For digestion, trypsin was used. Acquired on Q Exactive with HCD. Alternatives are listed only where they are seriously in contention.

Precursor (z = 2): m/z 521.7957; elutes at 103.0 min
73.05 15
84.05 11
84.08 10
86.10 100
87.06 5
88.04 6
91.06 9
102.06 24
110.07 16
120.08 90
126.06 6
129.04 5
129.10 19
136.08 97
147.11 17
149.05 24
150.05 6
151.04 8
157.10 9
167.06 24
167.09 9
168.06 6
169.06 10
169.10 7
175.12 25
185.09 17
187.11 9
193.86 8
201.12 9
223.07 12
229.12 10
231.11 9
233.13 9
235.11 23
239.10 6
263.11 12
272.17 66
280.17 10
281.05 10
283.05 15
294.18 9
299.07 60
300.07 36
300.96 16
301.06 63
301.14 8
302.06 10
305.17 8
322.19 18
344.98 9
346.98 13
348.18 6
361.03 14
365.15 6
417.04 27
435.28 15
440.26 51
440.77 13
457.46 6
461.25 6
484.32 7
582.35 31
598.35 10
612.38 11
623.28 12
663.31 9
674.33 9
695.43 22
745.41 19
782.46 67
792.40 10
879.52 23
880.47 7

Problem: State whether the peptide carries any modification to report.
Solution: The answer is no.

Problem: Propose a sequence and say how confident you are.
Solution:
  YPSLFIFR (confidence 0.99)

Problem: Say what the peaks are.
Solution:
* 86.10 = L/I immonium
* 136.08 = Y immonium
* 120.08 = F immonium
* 782.46 = y6
* 440.26 = y7(2+)
* 582.35 = y4
* 175.12 = y1
* 879.52 = y7
* 695.43 = y5
* 322.19 = y2
* 435.28 = y3
* 233.13 = a2

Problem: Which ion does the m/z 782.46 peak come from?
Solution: The ion y6 gives the peak at m/z 782.46; it corresponds to the last 6 residues (SLFIFR), charge 1+.

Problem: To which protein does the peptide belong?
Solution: DnaJ homolog subfamily C member 10 (DNAJC10, Q8IXB1), residues 201 to 208.

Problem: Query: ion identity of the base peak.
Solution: m/z 86.10 is identified as L/I immonium, representing the immonium ion of leucine or isoleucine.